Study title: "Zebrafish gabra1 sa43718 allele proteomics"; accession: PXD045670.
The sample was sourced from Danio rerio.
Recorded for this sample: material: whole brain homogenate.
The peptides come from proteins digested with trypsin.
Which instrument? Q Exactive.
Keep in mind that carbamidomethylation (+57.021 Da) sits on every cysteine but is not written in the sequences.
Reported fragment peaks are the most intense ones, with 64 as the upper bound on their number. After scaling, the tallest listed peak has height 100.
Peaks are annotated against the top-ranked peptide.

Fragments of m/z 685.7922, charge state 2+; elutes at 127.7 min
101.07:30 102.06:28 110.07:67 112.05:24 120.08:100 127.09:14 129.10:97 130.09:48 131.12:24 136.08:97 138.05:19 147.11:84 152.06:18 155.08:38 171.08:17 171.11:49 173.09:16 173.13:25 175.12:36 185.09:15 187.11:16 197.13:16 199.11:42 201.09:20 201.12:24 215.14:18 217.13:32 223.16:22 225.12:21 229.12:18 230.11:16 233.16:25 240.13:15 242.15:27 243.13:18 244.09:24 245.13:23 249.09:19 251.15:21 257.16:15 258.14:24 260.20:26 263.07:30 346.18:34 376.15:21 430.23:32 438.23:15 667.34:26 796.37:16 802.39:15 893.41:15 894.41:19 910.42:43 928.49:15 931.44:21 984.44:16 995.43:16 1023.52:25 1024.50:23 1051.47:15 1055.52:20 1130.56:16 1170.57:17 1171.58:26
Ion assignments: 147.11 [y1 +K]; 995.43 [y8]; 263.07 [b2 +M[+15.9949]D]; 376.15 [b3 +L]; 129.10 [y1-H2O]; 130.09 [y1-NH3]; 931.44 [y8-CH4SO]; 102.06 [imm. E]
Candidates, best first:
1. M[+15.9949]DLENEIESM[+15.9949]K: very likely
Modifications: oxidation on M1 and oxidation on M10
Elemental formula: C54H91N13O24S2
Error: -3.1 ppm
Matched intensity: 19%
Bond coverage: 3 of 10
Protein match: Beaded filament structural protein 2, phakinin (bfsp2, A0A286YA92)
Taxon: Danio rerio